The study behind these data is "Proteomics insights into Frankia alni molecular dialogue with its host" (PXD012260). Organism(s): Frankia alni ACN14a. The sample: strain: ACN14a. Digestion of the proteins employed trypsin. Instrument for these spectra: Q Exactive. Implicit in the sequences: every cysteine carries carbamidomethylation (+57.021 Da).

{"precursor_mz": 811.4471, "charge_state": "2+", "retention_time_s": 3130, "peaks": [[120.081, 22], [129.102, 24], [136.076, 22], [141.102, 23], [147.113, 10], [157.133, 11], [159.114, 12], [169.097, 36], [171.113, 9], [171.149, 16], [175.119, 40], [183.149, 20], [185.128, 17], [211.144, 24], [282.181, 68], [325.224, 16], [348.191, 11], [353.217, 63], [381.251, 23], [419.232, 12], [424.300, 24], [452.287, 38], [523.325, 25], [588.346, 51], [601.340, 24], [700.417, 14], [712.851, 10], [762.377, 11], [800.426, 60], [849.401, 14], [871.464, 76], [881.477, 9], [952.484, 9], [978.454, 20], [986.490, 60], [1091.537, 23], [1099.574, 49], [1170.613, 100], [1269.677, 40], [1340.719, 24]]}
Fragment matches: y1 = 175.119 | y6 = 588.346 | y8 = 800.426 | y9 = 871.464 | y10 = 986.490 | y11 = 1099.574 | y12 = 1170.613 | y13 = 1269.677 | y14 = 1340.719 | b2 = 169.097 | b3 = 282.181 | b4 = 353.217 | b5 = 452.287 | b6 = 523.325 | a2 = 141.102 | a4 = 325.224 | int. LA-CO = 157.133 | int. AV = 171.113 | int. PL-CO = 183.149 | int. LA = 185.128 | int. PL = 211.144 | int. PLAV = 381.251
Shortlist:
  APLAVALDAPDGATALR	0.99
Mods: none
Precursor mass error: -2.4 ppm
Share of listed intensity explained: 75%
Cleavages seen: 10 of 16
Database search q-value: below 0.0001
Species: Frankia alni
Neutral mass: 1620.880 Da
Stretches of unproven order: A1-P2, P10-D11, G12-L16
Probably co-isolated: LYAALLESAASESAAR, 2+, precursor 811.92. Ions: b3 = 348.191 | b4 = 419.232 | y8 = 762.377 | y9 = 849.401 | y10 = 978.454 | y11 = 1091.537